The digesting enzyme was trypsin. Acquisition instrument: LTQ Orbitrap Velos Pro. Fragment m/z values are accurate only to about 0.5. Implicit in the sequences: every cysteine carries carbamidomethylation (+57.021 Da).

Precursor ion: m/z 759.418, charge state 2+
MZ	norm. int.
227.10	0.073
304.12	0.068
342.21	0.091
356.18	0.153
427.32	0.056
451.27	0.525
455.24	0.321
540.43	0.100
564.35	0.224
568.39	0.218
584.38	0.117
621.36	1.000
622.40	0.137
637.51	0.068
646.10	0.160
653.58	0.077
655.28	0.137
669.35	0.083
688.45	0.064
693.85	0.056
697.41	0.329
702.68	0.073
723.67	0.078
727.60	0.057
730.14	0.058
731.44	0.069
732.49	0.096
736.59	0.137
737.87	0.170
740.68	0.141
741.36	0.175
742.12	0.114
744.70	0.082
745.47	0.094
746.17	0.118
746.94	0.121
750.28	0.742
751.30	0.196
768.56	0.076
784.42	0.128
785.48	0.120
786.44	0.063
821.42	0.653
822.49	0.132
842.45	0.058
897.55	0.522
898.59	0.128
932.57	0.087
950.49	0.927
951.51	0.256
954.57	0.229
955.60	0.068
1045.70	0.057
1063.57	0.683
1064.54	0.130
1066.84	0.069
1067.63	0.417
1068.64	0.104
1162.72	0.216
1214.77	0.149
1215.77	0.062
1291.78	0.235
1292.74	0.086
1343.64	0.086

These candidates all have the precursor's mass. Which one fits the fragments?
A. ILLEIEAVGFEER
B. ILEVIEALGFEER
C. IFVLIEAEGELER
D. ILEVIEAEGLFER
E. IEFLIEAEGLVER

Pick D, ILEVIEAEGLFER.

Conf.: near certain, 99%
Explained peaks: b2 at 227.10; y2 at 304.12; b3 at 356.18; a4 at 427.32; y3 at 451.27; b4 at 455.24; a5 at 540.43; y4 at 564.35; b5 at 568.39; y5 at 621.36; y5 isotope at 622.40; y11-H2O++ at 637.51; y12-H2O++ at 693.85; b6 at 697.41; y6-H2O at 732.49; b7 at 768.56; y7 at 821.42; y7 isotope at 822.49; b8 at 897.55; b8 isotope at 898.59; y8-H2O at 932.57; y8 at 950.49; y8 isotope at 951.51; b9 at 954.57; b9 isotope at 955.60; y9-H2O at 1045.70; y9 at 1063.57; y9 isotope at 1064.54; b10 at 1067.63; b10 isotope at 1068.64; y10 at 1162.72; b11 at 1214.77; b11 isotope at 1215.77; y11 at 1291.78; y11 isotope at 1292.74; b12 at 1343.64